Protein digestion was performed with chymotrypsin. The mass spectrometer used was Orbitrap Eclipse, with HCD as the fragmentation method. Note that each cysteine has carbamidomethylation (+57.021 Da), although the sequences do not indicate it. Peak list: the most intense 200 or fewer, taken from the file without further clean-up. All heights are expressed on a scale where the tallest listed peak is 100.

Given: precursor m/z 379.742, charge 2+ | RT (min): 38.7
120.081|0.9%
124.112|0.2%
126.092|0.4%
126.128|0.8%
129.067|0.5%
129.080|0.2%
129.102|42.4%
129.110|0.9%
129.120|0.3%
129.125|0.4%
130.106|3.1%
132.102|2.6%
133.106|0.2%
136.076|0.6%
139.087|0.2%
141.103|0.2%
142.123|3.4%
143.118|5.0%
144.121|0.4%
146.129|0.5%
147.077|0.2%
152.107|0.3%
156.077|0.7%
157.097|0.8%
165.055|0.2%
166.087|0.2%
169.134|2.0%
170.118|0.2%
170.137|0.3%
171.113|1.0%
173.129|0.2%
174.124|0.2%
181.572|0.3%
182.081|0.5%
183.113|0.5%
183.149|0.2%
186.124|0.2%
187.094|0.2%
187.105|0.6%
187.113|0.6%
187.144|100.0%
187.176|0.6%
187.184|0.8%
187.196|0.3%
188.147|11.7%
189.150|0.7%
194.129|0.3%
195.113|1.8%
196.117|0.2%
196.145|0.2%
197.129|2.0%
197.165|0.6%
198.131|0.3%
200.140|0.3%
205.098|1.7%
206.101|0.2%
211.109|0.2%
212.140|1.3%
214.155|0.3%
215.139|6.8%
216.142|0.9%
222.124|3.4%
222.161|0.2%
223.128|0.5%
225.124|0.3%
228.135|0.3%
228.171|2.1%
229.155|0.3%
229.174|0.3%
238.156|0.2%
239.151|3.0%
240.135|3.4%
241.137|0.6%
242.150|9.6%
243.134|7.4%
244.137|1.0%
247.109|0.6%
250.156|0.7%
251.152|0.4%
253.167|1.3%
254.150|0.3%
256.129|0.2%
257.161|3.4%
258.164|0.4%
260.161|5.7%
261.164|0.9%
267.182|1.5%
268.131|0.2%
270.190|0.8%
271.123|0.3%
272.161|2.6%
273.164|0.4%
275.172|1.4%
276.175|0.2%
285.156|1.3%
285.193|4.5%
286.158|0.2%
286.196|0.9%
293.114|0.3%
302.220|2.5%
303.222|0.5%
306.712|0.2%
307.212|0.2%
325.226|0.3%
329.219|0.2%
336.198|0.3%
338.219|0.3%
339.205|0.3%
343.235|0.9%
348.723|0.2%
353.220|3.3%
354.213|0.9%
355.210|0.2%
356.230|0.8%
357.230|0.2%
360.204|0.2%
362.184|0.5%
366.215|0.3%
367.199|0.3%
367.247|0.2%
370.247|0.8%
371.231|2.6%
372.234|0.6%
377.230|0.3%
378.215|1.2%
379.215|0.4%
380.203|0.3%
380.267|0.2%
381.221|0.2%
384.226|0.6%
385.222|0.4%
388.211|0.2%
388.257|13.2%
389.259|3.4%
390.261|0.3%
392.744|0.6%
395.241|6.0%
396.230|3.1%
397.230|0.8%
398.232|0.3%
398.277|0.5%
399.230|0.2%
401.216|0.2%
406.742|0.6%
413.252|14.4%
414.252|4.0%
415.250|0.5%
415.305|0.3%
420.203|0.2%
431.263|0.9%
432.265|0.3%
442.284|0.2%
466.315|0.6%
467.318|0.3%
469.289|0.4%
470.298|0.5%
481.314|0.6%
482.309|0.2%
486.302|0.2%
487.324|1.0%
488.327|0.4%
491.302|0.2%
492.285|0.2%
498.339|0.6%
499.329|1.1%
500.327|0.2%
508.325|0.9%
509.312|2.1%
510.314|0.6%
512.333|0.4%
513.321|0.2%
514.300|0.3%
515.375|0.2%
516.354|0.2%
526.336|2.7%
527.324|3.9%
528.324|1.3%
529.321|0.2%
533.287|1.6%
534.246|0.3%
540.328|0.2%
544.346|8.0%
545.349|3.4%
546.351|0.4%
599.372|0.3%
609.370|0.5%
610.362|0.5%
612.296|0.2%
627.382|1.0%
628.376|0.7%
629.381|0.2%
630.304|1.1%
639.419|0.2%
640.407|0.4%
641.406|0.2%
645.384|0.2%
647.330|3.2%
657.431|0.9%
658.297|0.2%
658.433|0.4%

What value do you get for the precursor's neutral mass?
From (m/z − 1.00728) × 2 we get 757.469 Da.

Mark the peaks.
132.102 (y1); 260.161 (y2); 388.257 (y3); 487.324 (y4); 544.346 (y5); 657.431 (y6); 329.219 (y6²⁺); 215.139 (b2); 272.161 (b3); 371.231 (b4); 499.329 (b5); 627.382 (b6); 242.150 (y2-H2O); 243.134 (y2-NH3); 370.247 (y3-H2O); 470.298 (y4-NH3); 527.324 (y5-NH3); 640.407 (y6-NH3); 197.129 (b2-H2O); 254.150 (b3-H2O); 353.220 (b4-H2O); 481.314 (b5-H2O); 609.370 (b6-H2O); 610.362 (b6-NH3); 187.144 (a2); 343.235 (a4); 129.102 (int(GV-CO)); 143.118 (int(LG-CO)); 157.097 (int(GV)); 171.113 (int(LG)); 228.171 (int(VK)); 257.161 (int(KQ)); 285.193 (int(GVK)); 356.230 (int(VKQ)); 398.277 (int(LGVK)); 413.252 (int(GVKQ)); 133.106 (y1 iso1); 144.121 (int(LG-CO) iso1); 198.131 (b2-H2O iso1); 216.142 (b2 iso1); 229.174 (int(VK) iso1); 244.137 (y2-NH3 iso1); 258.164 (int(KQ) iso1); 261.164 (y2 iso1); 273.164 (b3 iso1); 286.196 (int(GVK) iso1); 357.230 (int(VKQ) iso1); 372.234 (b4 iso1); 389.259 (y3 iso1); 390.261 (y3 iso2); 414.252 (int(GVKQ) iso1); 488.327 (y4 iso1); 500.327 (b5 iso1); 528.324 (y5-NH3 iso1); 545.349 (y5 iso1); 546.351 (y5 iso2); 641.406 (y6-NH3 iso1); 658.433 (y6 iso1)

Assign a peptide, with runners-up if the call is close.
1. TLGVKQL (prob. 0.99)

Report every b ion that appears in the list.
b2, b3, b4, b5 and b6.